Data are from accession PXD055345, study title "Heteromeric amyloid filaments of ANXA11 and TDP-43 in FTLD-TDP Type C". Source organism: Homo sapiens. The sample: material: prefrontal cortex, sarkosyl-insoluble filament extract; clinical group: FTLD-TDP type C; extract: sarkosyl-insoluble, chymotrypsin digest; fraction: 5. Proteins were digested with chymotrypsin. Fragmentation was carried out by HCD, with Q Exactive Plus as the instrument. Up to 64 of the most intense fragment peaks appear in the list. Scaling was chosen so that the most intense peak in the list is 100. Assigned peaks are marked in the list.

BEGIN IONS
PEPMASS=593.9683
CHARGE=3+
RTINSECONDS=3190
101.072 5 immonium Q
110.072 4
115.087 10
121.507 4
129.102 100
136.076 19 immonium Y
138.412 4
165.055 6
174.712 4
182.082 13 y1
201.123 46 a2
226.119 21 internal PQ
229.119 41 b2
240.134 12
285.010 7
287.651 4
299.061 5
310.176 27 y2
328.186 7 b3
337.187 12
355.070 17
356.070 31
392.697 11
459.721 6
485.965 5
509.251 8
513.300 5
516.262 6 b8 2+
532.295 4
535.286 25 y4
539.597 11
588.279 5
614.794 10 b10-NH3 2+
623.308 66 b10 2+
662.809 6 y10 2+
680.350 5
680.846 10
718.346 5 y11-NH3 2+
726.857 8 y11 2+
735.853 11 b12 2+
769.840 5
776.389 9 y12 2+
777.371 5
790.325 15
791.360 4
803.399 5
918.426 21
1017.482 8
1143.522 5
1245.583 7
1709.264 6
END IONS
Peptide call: DLVKC(cam)RMQVDPQKY (high)
Calculated monoisotopic mass: 1778.8808 Da | Backbone bonds with an ion: 7 of 13 | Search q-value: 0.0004